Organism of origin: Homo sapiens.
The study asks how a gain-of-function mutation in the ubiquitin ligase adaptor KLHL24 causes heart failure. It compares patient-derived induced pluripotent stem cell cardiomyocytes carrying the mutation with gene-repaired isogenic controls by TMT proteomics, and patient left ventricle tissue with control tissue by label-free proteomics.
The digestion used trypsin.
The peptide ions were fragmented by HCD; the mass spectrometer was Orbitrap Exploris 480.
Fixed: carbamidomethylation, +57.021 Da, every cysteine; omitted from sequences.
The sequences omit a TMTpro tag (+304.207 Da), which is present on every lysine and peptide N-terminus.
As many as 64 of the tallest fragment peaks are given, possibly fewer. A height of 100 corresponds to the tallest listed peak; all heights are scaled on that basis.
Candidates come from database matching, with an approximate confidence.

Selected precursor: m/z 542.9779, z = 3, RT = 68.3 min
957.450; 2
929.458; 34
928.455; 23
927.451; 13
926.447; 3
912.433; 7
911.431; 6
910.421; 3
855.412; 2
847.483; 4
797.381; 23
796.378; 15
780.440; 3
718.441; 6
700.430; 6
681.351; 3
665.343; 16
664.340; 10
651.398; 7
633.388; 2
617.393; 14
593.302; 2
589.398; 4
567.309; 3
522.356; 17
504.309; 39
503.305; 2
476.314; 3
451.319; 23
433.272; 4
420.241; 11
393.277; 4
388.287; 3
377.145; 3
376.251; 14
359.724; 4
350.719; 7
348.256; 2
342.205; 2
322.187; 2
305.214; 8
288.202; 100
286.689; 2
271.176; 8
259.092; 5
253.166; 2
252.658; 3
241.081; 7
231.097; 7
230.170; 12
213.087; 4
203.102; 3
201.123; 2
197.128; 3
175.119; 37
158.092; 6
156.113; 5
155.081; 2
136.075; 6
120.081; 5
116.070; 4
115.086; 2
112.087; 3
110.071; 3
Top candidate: AQITEEEAK
Match confidence: confident, 99%
Other possibilities: n/a
Molecular formula: C58[13C]14H121N13[15N]4O24
Calculated monoisotopic mass: 1625.9121 Da
Matched intensity: 26%
Cleavages seen: 8 of 8
Protein match: Merlin (NF2, P35240)
Protein's organism: Homo sapiens
Labelled peaks:
957.450; 2 = unknown
929.458; 34 = unknown
928.455; 23 = unknown
927.451; 13 = unknown
926.447; 3 = unknown
912.433; 7 = unknown
911.431; 6 = unknown
910.421; 3 = unknown
855.412; 2 = unknown
847.483; 4 = b5
797.381; 23 = unknown
796.378; 15 = unknown
780.440; 3 = y4
718.441; 6 = b4
700.430; 6 = b4-18
681.351; 3 = unknown
665.343; 16 = unknown
664.340; 10 = unknown
651.398; 7 = y3
633.388; 2 = y3-18
617.393; 14 = b3
593.302; 2 = unknown
589.398; 4 = a3
567.309; 3 = unknown
522.356; 17 = y2
504.309; 39 = b2
503.305; 2 = unknown
476.314; 3 = a2
451.319; 23 = y1
433.272; 4 = unknown
420.241; 11 = unknown
393.277; 4 = unknown
388.287; 3 = unknown
377.145; 3 = unknown
376.251; 14 = b1
359.724; 4 = unknown
350.719; 7 = unknown
348.256; 2 = a1
342.205; 2 = unknown
322.187; 2 = unknown
305.214; 8 = cleaved tag
288.202; 100 = unknown
286.689; 2 = unknown
271.176; 8 = unknown
259.092; 5 = unknown
253.166; 2 = y2-17(2+)
252.658; 3 = unknown
241.081; 7 = unknown
231.097; 7 = unknown
230.170; 12 = unknown
213.087; 4 = unknown
203.102; 3 = unknown
201.123; 2 = unknown
197.128; 3 = unknown
175.119; 37 = unknown
158.092; 6 = unknown
156.113; 5 = unknown
155.081; 2 = unknown
136.075; 6 = unknown
120.081; 5 = unknown
116.070; 4 = unknown
115.086; 2 = unknown
112.087; 3 = unknown
110.071; 3 = unknown